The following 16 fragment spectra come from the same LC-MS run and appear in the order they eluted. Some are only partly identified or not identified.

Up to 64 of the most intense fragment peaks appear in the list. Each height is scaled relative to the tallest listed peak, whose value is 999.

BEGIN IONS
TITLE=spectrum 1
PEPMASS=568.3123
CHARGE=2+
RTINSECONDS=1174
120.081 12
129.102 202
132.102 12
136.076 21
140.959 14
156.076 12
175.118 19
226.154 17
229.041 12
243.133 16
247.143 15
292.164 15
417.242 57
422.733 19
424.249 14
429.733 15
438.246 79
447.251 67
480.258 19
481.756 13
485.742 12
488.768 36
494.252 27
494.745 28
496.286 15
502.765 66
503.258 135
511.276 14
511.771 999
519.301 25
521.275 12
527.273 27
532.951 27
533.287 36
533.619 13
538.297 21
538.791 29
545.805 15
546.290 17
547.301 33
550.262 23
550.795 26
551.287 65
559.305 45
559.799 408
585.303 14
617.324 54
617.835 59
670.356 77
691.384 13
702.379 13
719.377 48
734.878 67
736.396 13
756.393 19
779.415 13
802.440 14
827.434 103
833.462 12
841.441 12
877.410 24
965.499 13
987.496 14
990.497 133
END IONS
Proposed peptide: KYARAEREL
Match probability: 99%
Elemental formula: C49H82N16O15; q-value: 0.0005; Protein: ATP synthase F(1) complex subunit gamma, mitochondrial (ATP5F1C, P36542); Measured neutral mass: 1134.610 Da; Residues whose order the peaks leave open: K1-Y2, A3-R4
Assignments: 132.102 (y(1)) | 136.076 (Imm-Y) | 243.133 (y(2)-H2O) | 292.164 (b(2)) | 417.242 (y(3)) | 422.733 (y(7) 2+) | 429.733 (b(7)-NH3 2+) | 438.246 (b(7) 2+) | 494.252 (b(8)-NH3 2+) | 502.765 (b(8) 2+) | 519.301 (b(4)) | 546.290 (y(4)) | 559.305 (p-H2O 2+) | 559.799 (p-NH3 2+) | 617.324 (y(5)) | 691.384 (a(6)) | 719.377 (b(6)) | 756.393 (y(6)-NH3) | 827.434 (y(7)-NH3) | 987.496 (b(8)-NH3) | 990.497 (y(8)-NH3)

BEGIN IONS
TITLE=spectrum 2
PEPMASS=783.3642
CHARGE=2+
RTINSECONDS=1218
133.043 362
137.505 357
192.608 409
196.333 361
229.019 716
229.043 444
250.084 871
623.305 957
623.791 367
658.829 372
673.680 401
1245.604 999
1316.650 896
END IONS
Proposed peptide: KELRGTESTQDAC[Carbamidomethyl]A
Match probability: 60%
Measured neutral mass: 1564.714 Da
Assignments: 133.043 (Imm-C(cam)) | 250.084 (y(2)) | 623.305 (b(11) 2+) | 658.829 (b(12) 2+) | 1245.604 (b(11)) | 1316.650 (b(12))

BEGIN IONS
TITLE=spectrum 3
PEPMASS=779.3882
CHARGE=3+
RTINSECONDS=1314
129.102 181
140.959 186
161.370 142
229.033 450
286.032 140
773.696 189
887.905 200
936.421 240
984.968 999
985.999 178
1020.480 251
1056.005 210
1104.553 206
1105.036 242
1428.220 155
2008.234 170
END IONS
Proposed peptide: KPAAPPPSPAAREEQSRSSASSQ
Match probability: 60%
Measured neutral mass: 2335.143 Da
Assignments: 887.905 (y(17) 2+) | 984.968 (y(19) 2+) | 1020.480 (y(20) 2+) | 1056.005 (y(21) 2+) | 1104.553 (y(22) 2+)

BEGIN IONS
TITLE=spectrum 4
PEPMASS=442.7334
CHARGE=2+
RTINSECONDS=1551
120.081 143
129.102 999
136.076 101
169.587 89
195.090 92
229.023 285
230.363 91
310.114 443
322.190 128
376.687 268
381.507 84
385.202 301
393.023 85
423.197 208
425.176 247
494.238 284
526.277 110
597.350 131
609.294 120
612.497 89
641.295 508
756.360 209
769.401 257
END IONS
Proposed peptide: KFAIHGDP
Match probability: 99%
Elemental formula: C41H61N11O11; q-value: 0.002; Protein: Tubulin polymerization-promoting protein family member 3 (TPPP3, Q9BW30); Measured neutral mass: 883.452 Da; Residues whose order the peaks leave open: A3-I4, G6-D7
Assignments: 120.081 (Imm-F) | 310.114 (internal HGD) | 376.687 (b(7)-NH3 2+) | 385.202 (b(7) 2+) | 423.197 (internal IHGD) | 425.176 (y(4)) | 597.350 (b(5)) | 609.294 (y(6)) | 756.360 (y(7)) | 769.401 (b(7))

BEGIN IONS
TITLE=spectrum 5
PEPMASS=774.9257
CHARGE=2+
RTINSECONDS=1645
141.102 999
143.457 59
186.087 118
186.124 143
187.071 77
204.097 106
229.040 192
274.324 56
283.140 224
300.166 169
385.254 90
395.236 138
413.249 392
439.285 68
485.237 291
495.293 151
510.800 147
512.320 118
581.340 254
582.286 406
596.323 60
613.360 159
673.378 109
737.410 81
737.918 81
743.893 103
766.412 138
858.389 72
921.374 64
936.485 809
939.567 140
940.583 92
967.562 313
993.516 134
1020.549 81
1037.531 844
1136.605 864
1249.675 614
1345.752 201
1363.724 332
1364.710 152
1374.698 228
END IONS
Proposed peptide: KGNIVC[Carbamidomethyl]LGKEVFKG
Match probability: 35%
Close rivals: KGNVIC[Carbamidomethyl]LGKEVFKG - 10%
These differ by one swap of neighbours.
Measured neutral mass: 1547.837 Da
Assignments, assuming the first: 186.124 (b(2)) | 283.140 (b(3)-NH3) | 300.166 (b(3)) | 385.254 (a(4)) | 395.236 (b(4)-H2O) | 413.249 (b(4)) | 495.293 (b(5)-NH3) | 512.320 (b(5)) | 673.378 (b(12) 2+) | 737.410 (b(13) 2+) | 766.412 (p-NH3 2+) | 1037.531 (y(9)) | 1136.605 (y(10)) | 1249.675 (y(11)) | 1345.752 (b(12)) | 1363.724 (y(12))

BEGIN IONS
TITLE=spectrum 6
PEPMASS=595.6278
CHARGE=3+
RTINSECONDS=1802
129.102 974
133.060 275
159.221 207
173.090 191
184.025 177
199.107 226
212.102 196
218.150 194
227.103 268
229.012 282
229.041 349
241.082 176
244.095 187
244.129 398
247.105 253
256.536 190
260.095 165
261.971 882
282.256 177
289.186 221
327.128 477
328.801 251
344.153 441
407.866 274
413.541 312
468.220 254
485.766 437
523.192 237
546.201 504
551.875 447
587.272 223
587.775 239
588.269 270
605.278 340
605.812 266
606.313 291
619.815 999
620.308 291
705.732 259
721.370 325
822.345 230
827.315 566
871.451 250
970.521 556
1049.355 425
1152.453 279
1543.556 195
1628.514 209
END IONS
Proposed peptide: KQIRC[Carbamidomethyl]NAVINEDPNN
Match probability: 90%
Elemental formula: C72H121N25O26S; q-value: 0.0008; Protein: Kinesin-like protein KIF1A (KIF1A, Q12756); Measured neutral mass: 1783.862 Da; Residues whose order the peaks leave open: K1-A7, I9-D12
Assignments: 133.060 (y(1)) | 247.105 (y(2)) | 327.128 (y(3)-NH3) | 344.153 (y(3)) | 485.766 (b(8) 2+) | 721.370 (b(12) 2+) | 871.451 (b(7)) | 970.521 (b(8))

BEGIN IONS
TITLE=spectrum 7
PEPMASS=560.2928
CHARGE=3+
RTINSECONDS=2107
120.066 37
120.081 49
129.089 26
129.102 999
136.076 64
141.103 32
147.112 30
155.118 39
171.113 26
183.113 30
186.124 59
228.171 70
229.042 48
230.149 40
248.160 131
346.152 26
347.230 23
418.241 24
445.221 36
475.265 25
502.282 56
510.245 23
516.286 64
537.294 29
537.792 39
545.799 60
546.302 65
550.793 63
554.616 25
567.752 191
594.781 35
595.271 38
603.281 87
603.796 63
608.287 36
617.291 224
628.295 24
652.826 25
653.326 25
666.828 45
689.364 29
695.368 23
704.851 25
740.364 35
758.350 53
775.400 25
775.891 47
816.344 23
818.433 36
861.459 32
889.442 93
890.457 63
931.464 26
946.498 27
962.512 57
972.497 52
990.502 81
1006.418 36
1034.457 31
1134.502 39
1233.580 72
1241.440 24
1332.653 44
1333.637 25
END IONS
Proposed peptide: KAAFGKADDDDVVVKT
Match probability: 99%
Elemental formula: C73H119N19O26; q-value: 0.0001; Protein: Talin-2 (TLN2, Q9Y4G6); Measured neutral mass: 1677.857 Da; Residues whose order the peaks leave open: K6-D8
Assignments: 120.066 (y(1)) | 120.081 (Imm-F) | 183.113 (b(2)-NH3) | 230.149 (y(2)-H2O) | 248.160 (y(2)) | 347.230 (y(3)) | 418.241 (b(4)) | 475.265 (b(5)) | 510.245 (b(10) 2+) | 554.616 (p-NH3 3+) | 567.752 (b(11) 2+) | 608.287 (b(12)-H2O 2+) | 617.291 (b(12) 2+) | 666.828 (b(13) 2+) | 704.851 (y(13) 2+) | 740.364 (y(14) 2+) | 775.891 (y(15) 2+) | 890.457 (y(8)) | 1134.502 (b(11)) | 1233.580 (b(12)) | 1332.653 (b(13))

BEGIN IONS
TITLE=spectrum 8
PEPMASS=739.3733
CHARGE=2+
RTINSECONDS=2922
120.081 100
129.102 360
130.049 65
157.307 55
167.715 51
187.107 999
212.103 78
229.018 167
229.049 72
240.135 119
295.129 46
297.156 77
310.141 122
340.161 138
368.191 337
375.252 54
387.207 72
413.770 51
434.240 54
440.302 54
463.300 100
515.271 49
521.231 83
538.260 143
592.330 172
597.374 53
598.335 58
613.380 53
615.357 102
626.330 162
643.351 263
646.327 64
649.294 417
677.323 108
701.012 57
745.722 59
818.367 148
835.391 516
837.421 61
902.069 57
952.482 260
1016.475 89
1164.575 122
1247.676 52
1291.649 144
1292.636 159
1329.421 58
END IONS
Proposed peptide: KFPAAQPPDPNQPA
Match probability: 60%
Measured neutral mass: 1476.732 Da
Assignments: 120.081 (Imm-F) | 187.107 (y(2)) | 212.103 (internal PN) | 240.135 (internal PAA) | 297.156 (y(3)-H2O) | 310.141 (internal PPD) | 340.161 (internal PNQ) | 368.191 (internal PAAQ) | 521.231 (internal PPDPN) | 615.357 (a(6)) | 626.330 (b(6)-NH3) | 643.351 (b(6)) | 646.327 (b(12) 2+) | 649.294 (internal PPDPNQ) | 818.367 (y(8)-NH3) | 835.391 (y(8)) | 952.482 (b(9)) | 1016.475 (y(10)-H2O) | 1291.649 (b(12))

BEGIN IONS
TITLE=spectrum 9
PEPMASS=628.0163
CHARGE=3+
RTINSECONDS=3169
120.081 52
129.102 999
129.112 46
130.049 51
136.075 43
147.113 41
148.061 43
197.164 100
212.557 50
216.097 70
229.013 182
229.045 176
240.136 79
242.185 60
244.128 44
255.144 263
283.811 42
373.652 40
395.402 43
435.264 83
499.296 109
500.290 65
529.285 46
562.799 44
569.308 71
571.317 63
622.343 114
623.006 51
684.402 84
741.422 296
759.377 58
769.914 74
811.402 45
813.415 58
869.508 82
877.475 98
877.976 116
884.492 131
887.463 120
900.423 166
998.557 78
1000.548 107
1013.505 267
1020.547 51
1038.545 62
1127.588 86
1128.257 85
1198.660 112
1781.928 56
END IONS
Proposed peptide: KSQVQIAEEKLEGRVAP
Match probability: 99%
Elemental formula: C81H140N24O27; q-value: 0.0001; Protein: Protein piccolo (PCLO, Q9Y6V0); Measured neutral mass: 1881.027 Da; Residues whose order the peaks leave open: S2-Q5, L11-E12, G13-P17
Assignments: 129.112 (Imm-R) | 435.264 (y(8) 2+) | 499.296 (y(5)) | 562.799 (b(10)-NH3 2+) | 571.317 (b(5)) | 622.343 (p-NH3 3+) | 684.402 (b(6)) | 741.422 (y(7)) | 869.508 (y(8)) | 877.475 (y(16) 2+) | 877.976 (y(16) 2+ iso1) | 884.492 (b(8)) | 998.557 (y(9)) | 1127.588 (y(10)) | 1198.660 (y(11))
Probably mixed in: KILSC[Carbamidomethyl]GEVIHV, charge 2, m/z 627.85; its peaks: 242.185 (b(2)) | 255.144 (y(2)) | 887.463 (b(8)) | 900.423 (y(8)) | 1000.548 (b(9)) | 1013.505 (y(9))

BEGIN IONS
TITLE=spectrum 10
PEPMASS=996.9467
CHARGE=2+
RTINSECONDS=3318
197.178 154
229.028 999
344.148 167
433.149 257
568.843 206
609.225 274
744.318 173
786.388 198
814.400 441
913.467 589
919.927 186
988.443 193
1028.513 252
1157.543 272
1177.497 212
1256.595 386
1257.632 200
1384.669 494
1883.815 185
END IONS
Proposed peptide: KHGC[Carbamidomethyl]AFLVDEVQTGGGC[Carbamidomethyl]TG
Match probability: 90%
Elemental formula: C82H129N25O29S2; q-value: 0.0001; Protein: 4-aminobutyrate aminotransferase, mitochondrial (ABAT, P80404); Measured neutral mass: 1991.879 Da; Residues whose order the peaks leave open: K1-L7, T13-G19
Assignments: 433.149 (y(5)-H2O) | 609.225 (y(7)) | 814.400 (b(7)) | 913.467 (b(8)) | 988.443 (p-NH3 2+) | 1028.513 (b(9)) | 1157.543 (b(10)) | 1256.595 (b(11)) | 1384.669 (b(12))

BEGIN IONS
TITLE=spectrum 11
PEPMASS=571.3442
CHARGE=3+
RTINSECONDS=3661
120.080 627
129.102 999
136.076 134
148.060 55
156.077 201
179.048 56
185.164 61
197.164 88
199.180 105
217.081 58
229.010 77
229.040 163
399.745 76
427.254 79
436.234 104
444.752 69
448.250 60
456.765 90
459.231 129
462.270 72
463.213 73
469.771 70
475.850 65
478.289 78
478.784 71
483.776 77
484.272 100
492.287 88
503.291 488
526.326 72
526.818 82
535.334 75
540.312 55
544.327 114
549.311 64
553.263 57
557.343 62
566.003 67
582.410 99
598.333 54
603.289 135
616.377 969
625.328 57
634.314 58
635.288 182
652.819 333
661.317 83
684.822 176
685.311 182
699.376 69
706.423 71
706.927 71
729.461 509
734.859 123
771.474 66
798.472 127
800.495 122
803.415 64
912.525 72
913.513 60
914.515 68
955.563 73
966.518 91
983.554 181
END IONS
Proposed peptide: KRIALTDNALIARSLG
Match probability: 90%
Elemental formula: C74H134N24O22; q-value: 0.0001; Protein: Large ribosomal subunit protein uL30 (RPL7, P18124); Measured neutral mass: 1711.011 Da; Residues whose order the peaks leave open: K1-L5, T6-D7, A12-G16
Assignments: 399.745 (b(7) 2+) | 448.250 (b(8)-NH3 2+) | 456.765 (b(8) 2+) | 483.776 (b(9)-NH3 2+) | 492.287 (b(9) 2+) | 503.291 (y(5)) | 540.312 (b(10)-NH3 2+) | 582.410 (b(5)) | 616.377 (y(6)) | 729.461 (y(7)) | 798.472 (b(7)) | 800.495 (y(8)) | 912.525 (b(8)) | 955.563 (a(9)) | 983.554 (b(9))

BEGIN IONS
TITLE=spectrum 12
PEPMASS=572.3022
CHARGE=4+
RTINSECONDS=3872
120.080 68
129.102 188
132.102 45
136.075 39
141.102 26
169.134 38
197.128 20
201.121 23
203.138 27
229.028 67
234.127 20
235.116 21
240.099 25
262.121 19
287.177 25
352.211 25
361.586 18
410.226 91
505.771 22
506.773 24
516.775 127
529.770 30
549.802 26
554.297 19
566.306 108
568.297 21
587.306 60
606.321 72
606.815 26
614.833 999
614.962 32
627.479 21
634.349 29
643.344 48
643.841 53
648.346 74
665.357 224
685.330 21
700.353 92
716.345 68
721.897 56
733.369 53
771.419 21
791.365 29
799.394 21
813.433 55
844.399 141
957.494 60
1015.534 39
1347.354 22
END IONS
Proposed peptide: KSELEEQLTPVAEETRARLS
Match probability: 90%
Elemental formula: C96H164N28O36; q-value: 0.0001; Protein: Apolipoprotein E (APOE, P02649); Measured neutral mass: 2285.180 Da; Residues whose order the peaks leave open: K1-E5, A12-E14, T15-S20
Assignments: 169.134 (internal PV-CO) | 197.128 (internal PV) | 201.121 (y(2)-H2O) | 352.211 (y(6) 2+) | 410.226 (y(11) 3+) | 516.775 (y(9) 2+) | 529.770 (b(9) 2+) | 566.306 (y(10) 2+) | 587.306 (b(5)) | 606.321 (y(11)-NH3 2+) | 614.833 (y(11) 2+) | 665.357 (y(12) 2+) | 716.345 (b(6)) | 721.897 (y(13) 2+) | 844.399 (b(7)) | 957.494 (b(8))

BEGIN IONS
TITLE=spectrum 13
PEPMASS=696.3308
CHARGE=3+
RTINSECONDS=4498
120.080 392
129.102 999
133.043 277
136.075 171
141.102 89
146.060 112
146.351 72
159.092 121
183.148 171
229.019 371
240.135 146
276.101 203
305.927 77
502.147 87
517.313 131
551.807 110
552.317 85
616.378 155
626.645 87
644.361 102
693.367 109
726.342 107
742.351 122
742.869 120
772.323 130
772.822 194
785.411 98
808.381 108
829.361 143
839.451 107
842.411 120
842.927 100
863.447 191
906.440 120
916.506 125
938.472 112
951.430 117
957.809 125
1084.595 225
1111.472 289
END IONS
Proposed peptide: KQFLVC[Carbamidomethyl]SIC[Carbamidomethyl]LDRYQC[Carbamidomethyl]P
Match probability: 90%
Elemental formula: C90H143N25O26S3; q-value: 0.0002; Protein: Tripartite motif-containing protein 3 (TRIM3, O75382); Measured neutral mass: 2085.971 Da; Residues whose order the peaks leave open: K1-L4, C6-S7, L10-Y13, C15-P16
Assignments: 120.080 (b(2)-H2O 2+) | 133.043 (Imm-C(cam)) | 136.075 (Imm-Y) | 240.135 (b(2)-NH3) | 276.101 (y(2)) | 517.313 (b(4)) | 616.378 (b(5)) | 842.411 (b(13) 2+) | 863.447 (b(7)) | 906.440 (b(14) 2+) | 951.430 (y(7)) | 1111.472 (y(8))

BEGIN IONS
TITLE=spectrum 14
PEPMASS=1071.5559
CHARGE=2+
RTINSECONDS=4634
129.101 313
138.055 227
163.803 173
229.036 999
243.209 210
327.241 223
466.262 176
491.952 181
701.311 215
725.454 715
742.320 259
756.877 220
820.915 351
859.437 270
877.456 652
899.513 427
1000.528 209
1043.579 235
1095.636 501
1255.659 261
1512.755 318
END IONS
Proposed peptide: KVVSPTISSPVC[Carbamidomethyl]QEQLIEAG
Match probability: 90%
Elemental formula: C92H156N24O32S; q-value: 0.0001; Protein: Talin-2 (TLN2, Q9Y4G6); Measured neutral mass: 2141.097 Da; Residues whose order the peaks leave open: K1-V3, S4-I7, P10-V11, Q13-E14, I17-G20
Assignments: 327.241 (b(3)) | 725.454 (b(7)) | 742.320 (internal PVC[Carbamidomethyl]QEQ) | 756.877 (b(14) 2+) | 820.915 (b(15) 2+) | 877.456 (b(16) 2+) | 899.513 (b(9)) | 1095.636 (b(11)) | 1255.659 (b(12)) | 1512.755 (b(14))

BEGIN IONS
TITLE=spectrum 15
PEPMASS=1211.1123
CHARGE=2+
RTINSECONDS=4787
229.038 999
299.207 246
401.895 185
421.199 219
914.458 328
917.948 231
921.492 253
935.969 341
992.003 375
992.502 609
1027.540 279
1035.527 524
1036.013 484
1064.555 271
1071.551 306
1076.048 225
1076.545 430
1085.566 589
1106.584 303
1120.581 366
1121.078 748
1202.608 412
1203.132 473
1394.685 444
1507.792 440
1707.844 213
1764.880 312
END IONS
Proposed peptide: KAVTEQGAELSNEERNLLSVAY
Match probability: 90%
Elemental formula: C103H169N29O38; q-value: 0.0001; Protein: 14-3-3 protein theta (YWHAQ, P27348); Measured neutral mass: 2420.210 Da; Residues whose order the peaks leave open: K1-V3, T4-Q6, A8-E9, S11-E13, E14-L18, V20-A21
Assignments: 299.207 (b(3)) | 914.458 (b(9)) | 992.003 (b(18) 2+) | 992.502 (b(18) 2+ iso1) | 1027.540 (b(10)) | 1035.527 (b(19) 2+) | 1064.555 (y(9)) | 1076.048 (b(20)-H2O 2+) | 1076.545 (b(20)-NH3 2+) | 1120.581 (b(21) 2+) | 1121.078 (b(21) 2+ iso1) | 1202.608 (p-NH3 2+) | 1394.685 (y(12)) | 1507.792 (y(13)) | 1707.844 (y(15)) | 1764.880 (y(16))

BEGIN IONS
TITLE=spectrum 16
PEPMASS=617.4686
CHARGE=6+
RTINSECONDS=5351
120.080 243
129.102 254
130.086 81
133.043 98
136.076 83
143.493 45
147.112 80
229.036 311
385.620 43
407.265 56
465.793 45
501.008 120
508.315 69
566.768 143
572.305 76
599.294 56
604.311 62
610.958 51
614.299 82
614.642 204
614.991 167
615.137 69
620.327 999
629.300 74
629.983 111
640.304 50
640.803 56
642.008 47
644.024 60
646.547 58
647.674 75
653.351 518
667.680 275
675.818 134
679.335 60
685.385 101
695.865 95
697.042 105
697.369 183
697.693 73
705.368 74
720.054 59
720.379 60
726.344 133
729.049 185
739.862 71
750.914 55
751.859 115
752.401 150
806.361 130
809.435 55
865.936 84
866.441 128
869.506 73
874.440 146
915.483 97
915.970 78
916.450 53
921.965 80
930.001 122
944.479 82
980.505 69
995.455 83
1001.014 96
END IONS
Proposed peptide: KDDNPNLPRLVRPEVDVMC[Carbamidomethyl]TAFHDNEETFLK
Match probability: 90%
Elemental formula: C160H251N45O52S2; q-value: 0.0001; Protein: Albumin (ALB, P02768); Measured neutral mass: 3698.768 Da; Residues whose order the peaks leave open: K1-D16, D24-E27, F29-L30
Assignments: 120.080 (Imm-F) | 129.102 (y(1)-H2O) | 130.086 (y(1)-NH3) | 133.043 (Imm-C(cam)) | 147.112 (y(1)) | 407.265 (y(3)) | 508.315 (y(4)) | 566.768 (y(9) 2+) | 614.642 (p-NH3 6+) | 620.327 (b(16) 3+) | 640.304 (y(10) 2+) | 640.803 (y(10) 2+ iso1) | 653.351 (b(17) 3+) | 675.818 (y(11) 2+) | 697.042 (b(18) 3+) | 726.344 (y(12) 2+) | 806.361 (y(13) 2+) | 930.001 (b(16) 2+) | 995.455 (y(8))

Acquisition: Sample source (organism): Homo sapiens. Sample details: material: frontal cortex; clinical group: Alzheimer's disease. The digesting enzyme was Lys-N. Spectra from Orbitrap Eclipse, fragmentation method HCD.